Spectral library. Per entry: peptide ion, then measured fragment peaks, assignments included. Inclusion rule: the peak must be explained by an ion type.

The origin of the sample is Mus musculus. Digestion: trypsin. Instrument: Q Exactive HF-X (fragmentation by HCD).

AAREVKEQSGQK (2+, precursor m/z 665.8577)
129.103 80 y1-H2O
130.087 12 y1-NH3
147.113 31 y1
258.146 17 y2-NH3
299.184 8 b3
332.193 12 y3
419.225 14 y4
428.227 6 b4
448.235 4 b8-NH3++
527.297 13 b5
584.289 12 b11-NH3++
592.805 21 b11++
656.850 57 parent-H2O++
657.347 100 parent-NH3++
784.437 12 b7
786.401 5 y7-H2O
903.488 5 y8
912.497 13 b8
982.506 4 b9-NH3
1032.535 5 y9
1056.542 13 b10
1184.608 5 b11
Posterior probability: 0.99